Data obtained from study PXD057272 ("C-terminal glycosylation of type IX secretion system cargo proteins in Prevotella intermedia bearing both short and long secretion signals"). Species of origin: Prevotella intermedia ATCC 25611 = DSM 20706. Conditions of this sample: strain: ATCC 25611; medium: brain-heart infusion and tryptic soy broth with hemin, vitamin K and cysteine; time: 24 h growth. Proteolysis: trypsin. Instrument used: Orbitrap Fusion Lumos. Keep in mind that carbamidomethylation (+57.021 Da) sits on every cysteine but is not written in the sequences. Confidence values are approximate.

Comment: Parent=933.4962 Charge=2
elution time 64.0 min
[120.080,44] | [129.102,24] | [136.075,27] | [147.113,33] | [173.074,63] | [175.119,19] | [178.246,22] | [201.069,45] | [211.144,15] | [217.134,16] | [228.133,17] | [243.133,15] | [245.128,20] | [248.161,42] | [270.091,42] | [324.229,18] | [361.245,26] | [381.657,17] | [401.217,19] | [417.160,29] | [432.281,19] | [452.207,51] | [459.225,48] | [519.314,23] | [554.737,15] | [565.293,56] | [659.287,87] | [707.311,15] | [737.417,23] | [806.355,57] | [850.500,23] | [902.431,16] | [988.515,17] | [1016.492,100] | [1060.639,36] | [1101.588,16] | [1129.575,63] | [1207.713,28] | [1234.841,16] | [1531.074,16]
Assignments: y1 147.113, y2 248.161, y3 361.245, y4 432.281, y5 519.314, y7 737.417, y8 850.500, y10 1060.639, y11 1207.713, b6 659.287, b7 806.355, b9 1016.492, b10 1129.575, y1-18 129.102, b2-18 201.069, a10 1101.588, int(PI) 211.144, int(PF-28) 217.134, int(PF) 245.128, int(PII) 324.229, Imm-F 120.080
Best hit: M[+15.9949]APFVD[-18.0106]FPIIFASALTK
Conf.: 65%
Alternatives: MAP[+15.9949]FVD[-18.0106]FPIIFASALTK - 5%
Localization is not certain.
Precursor neutral mass: 1864.978 Da